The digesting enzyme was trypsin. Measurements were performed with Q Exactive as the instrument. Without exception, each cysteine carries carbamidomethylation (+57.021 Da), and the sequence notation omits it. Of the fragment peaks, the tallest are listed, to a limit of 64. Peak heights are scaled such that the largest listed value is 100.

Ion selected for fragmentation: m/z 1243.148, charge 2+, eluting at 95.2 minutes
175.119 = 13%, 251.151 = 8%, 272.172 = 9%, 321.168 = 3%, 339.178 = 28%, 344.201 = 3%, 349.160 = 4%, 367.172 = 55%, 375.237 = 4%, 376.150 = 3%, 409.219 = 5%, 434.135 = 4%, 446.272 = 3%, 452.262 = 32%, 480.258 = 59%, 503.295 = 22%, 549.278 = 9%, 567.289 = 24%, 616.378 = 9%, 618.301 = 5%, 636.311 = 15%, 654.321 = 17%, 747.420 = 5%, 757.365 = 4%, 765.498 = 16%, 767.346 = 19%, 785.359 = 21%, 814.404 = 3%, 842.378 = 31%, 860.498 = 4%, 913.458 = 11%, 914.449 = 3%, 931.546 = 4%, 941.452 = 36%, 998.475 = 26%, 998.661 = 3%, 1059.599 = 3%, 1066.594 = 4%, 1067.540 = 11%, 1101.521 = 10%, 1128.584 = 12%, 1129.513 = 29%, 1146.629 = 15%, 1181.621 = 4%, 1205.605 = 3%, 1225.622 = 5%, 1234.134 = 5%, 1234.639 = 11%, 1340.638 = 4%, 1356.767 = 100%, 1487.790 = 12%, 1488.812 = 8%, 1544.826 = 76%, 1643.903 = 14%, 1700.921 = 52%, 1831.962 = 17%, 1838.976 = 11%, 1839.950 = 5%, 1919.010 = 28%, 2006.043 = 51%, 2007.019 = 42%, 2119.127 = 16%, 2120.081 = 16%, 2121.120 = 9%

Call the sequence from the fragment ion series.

The precursor appears at m/z 1243.148 with charge 2+; its neutral mass is 2484.281 Da.

y series, C-terminal residue first, counted from water plus a proton (19.018):
y1 175.119: +156.101 = R
y3 375.237: +200.118 = a gap consistent with L/I + S, or T + V
y4 446.272: +71.035 = A
y5 503.295: +57.023 = G
y6 616.378: +113.083 = L/I
y7 747.420: +131.042 = M
y8 860.498: +113.078 = L/I
y9 931.546: +71.048 = A
y10 1059.599: +128.053 = Q
y11 1146.629: +87.030 = S
y13 1356.767: +210.138 = a gap consistent with L/I + P
y15 1544.826: +188.059 = a gap consistent with G + M
y16 1643.903: +99.077 = V
y17 1700.921: +57.018 = G
y18 1831.962: +131.041 = M
y19 1919.010: +87.048 = S
y20 2006.043: +87.033 = S
y21 2119.127: +113.084 = L/I
Beyond the last y ion, up to the whole peptide (MH+): 366.16 = residues not identified by this step

For the b series, read from the N-terminus and start from a proton (1.007):
b ion 367.172: +366.165 = residues not identified by this step
b ion 480.258: +113.086 = L/I
b ion 567.289: +87.031 = S
b ion 654.321: +87.032 = S
b ion 785.359: +131.038 = M
b ion 842.378: +57.019 = G
b ion 941.452: +99.074 = V
b ion 998.475: +57.023 = G
b ion 1129.513: +131.038 = M

Combined: <366.165>LSSMGVGM<210.138>SQALMLGA<200.118>R. These steps give only the mass of each gap. I and L are not distinguished.

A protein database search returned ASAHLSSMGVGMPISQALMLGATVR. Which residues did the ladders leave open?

366.165 = ASAH (calculated 366.165)
210.138 = PI (calculated 210.137)
200.118 = TV (calculated 200.116)
Its calculated mass is 2484.265 Da, and the precursor gives 2484.281.

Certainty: good, 90%
Matched peaks: 1356.767 y(13) | 1544.826 y(15) | 480.258 b(5) | 367.172 b(4) | 1700.921 y(17) | 2006.043 y(20) | 941.452 b(10) | 452.262 a(5) | 842.378 b(9) | 1129.513 b(12) | 339.178 a(4) | 1919.010 y(19) | 998.475 b(11) | 567.289 b(6) | 503.295 y(5) | 785.359 b(8) | 767.346 b(8)-H2O | 1831.962 y(18) | 654.321 b(7) | 2119.127 y(21) | 1146.629 y(11) | 636.311 b(7)-H2O | 1643.903 y(16) | 175.119 y(1) | 1128.584 y(22) 2+ | 1234.639 parent-NH3 2+ | 913.458 a(10) | 1101.521 a(12) | 616.378 y(6) | 549.278 b(6)-H2O | 251.151 HL internal | 747.420 y(7) | 409.219 SAHL internal | 1234.134 parent-H2O 2+ | 375.237 y(3) | 860.498 y(8) | 931.546 y(9) | 349.160 b(4)-H2O | 757.365 a(8) | 1059.599 y(10) | 446.272 y(4)